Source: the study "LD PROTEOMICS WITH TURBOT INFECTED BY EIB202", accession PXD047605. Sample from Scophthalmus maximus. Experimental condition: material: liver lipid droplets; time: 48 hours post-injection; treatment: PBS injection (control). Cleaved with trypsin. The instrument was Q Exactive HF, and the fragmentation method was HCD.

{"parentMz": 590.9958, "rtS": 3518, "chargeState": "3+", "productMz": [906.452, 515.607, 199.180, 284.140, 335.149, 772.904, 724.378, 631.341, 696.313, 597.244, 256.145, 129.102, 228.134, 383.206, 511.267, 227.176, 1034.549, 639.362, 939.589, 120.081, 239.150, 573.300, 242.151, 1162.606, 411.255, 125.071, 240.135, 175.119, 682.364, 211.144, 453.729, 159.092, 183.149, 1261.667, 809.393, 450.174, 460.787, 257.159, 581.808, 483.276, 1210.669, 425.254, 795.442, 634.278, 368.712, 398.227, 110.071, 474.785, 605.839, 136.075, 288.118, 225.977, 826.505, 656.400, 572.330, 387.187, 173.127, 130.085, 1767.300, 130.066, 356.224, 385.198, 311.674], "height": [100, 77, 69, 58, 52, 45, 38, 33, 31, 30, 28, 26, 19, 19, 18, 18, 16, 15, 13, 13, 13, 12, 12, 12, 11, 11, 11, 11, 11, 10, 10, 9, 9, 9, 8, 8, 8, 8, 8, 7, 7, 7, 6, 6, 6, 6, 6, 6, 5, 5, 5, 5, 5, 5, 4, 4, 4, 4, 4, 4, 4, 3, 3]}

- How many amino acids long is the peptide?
  It has 14 residues.

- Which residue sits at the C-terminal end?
  The residue is arginine (R).

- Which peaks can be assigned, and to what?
  120.081: F immonium
159.092: W immonium
175.119: y1
183.149: int IP-CO
199.180: a2
211.144: int IP
227.176: b2
228.134: int VQ
256.145: int PW-CO
257.159: int QK
284.140: int PW
335.149: y2
383.206: int PWV
450.174: y3
453.729: y7++
511.267: int PWVQ
515.607: y12+++
581.808: y9++
597.244: y4
631.341: y10++
639.362: int PWVQK
696.313: y5
724.378: y11++
772.904: y12++
809.393: y6
906.452: y7
1034.549: y8
1162.606: y9
1261.667: y10

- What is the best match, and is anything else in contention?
  LIPWVQKPIVFDC(+57.02)R [99%]